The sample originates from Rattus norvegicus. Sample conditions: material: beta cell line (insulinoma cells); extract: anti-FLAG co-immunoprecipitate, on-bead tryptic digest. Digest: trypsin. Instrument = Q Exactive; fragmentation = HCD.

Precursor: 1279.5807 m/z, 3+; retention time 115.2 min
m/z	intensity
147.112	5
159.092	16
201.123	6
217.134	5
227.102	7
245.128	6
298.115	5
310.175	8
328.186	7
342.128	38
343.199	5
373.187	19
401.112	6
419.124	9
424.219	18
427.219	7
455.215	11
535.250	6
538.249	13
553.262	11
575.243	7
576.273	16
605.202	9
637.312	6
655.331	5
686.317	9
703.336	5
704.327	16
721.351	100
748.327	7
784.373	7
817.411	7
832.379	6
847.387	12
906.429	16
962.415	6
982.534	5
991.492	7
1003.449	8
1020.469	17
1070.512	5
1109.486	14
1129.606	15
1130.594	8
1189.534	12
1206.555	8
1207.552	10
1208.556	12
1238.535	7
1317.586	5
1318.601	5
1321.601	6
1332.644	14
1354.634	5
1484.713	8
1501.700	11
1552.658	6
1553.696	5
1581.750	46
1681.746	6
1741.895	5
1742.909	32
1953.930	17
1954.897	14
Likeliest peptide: DKVSLTCMITDFFPEDITVEW[+31.9898]QWNGQPAENYK
Probability correct: 0.35
Peak labels: 147.11 (y_1), 159.09 (immonium W), 201.12 (int(SL)), 217.13 (int(FP-CO)), 227.10 (b_2-NH3), 245.13 (int(FP)), 310.18 (y_2), 342.13 (int(PED)), 343.20 (b_3), 424.22 (y_3), 455.22 (int(PEDI)), 535.25 (y_4-H2O), 553.26 (y_4), 575.24 (int(VEW[+31.9898]Q)), 655.33 (int(PEDITV)), 703.34 (y_6-H2O), 704.33 (y_6-NH3), 721.35 (y_6), 832.38 (y_7-NH3), 906.43 (y_8), 991.49 (b_9), 1003.45 (y_9-NH3), 1020.47 (y_9), 1189.53 (y_10-NH3), 1206.56 (y_10), 1207.55 (b_11), 1208.56 (b_11 13C), 1317.59 (y_11-NH3), 1354.63 (b_12), 1501.70 (b_13), 1552.66 (y_12), 1581.75 (b_14-NH3), 1681.75 (y_13)